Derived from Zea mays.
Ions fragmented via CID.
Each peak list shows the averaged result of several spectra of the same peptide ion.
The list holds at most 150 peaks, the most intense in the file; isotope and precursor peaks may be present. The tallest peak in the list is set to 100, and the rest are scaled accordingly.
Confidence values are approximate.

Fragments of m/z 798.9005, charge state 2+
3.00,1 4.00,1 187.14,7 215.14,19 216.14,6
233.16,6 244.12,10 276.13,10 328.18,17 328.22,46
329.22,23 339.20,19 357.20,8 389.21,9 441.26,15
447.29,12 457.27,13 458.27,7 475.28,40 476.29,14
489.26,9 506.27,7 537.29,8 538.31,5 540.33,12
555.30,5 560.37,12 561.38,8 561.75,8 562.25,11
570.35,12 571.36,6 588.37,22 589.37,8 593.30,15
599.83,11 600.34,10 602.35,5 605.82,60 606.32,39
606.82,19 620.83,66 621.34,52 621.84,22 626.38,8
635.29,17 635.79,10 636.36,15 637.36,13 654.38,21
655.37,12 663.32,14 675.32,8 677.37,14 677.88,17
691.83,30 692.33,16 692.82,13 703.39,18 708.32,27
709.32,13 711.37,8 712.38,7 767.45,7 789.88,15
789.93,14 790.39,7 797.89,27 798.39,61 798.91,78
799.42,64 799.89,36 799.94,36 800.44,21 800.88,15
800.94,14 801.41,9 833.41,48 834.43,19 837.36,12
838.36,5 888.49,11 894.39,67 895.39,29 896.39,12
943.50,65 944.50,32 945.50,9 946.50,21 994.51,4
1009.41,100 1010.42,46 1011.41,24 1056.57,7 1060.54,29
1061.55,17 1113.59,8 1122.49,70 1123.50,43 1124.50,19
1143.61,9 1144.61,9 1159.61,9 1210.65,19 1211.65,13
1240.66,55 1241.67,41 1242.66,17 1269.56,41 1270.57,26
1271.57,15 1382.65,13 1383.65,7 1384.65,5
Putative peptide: TLLFLDGEDSSMLR
Est. probability: 99%
Also possible: none close
PTMs: none; Formula: C69H113N17O24S; Bond coverage: 9 of 13; Order taken from the database: T1-L2, S11-R14
Explained peaks: 187.14 is a2 | 215.14 is b2 | 216.14 is b2 13C | 328.22 is b3 | 329.22 is b3 13C | 447.29 is a4 | 457.27 is b4-H2O | 458.27 is b4-H2O 13C | 475.28 is b4 | 476.29 is b4 13C | 489.26 is internal-LFLD | 506.27 is y4 | 560.37 is a5 | 561.38 is a5 13C | 561.75 is y10^2 | 570.35 is b5-H2O | 571.36 is b5-H2O 13C | 588.37 is b5 | 589.37 is b5 13C | 593.30 is y5 | 635.29 is y11^2 | 635.79 is y11^2 13C | 691.83 is y12^2 | 692.33 is y12^2 13C | 692.82 is y12^2 13C2 | 703.39 is b6 | 708.32 is y6 | 709.32 is y6 13C | 789.88 is precursor-H2O^2 | 790.39 is precursor-H2O^2 13C | 837.36 is y7 | 838.36 is y7 13C | 894.39 is y8 | 895.39 is y8 13C | 896.39 is y8 13C2 | 1009.41 is y9 | 1010.42 is y9 13C | 1011.41 is y9 13C2 | 1122.49 is y10 | 1123.50 is y10 13C | 1124.50 is y10 13C2 | 1269.56 is y11 | 1270.57 is y11 13C | 1271.57 is y11 13C2 | 1382.65 is y12 | 1383.65 is y12 13C | 1384.65 is y12 13C2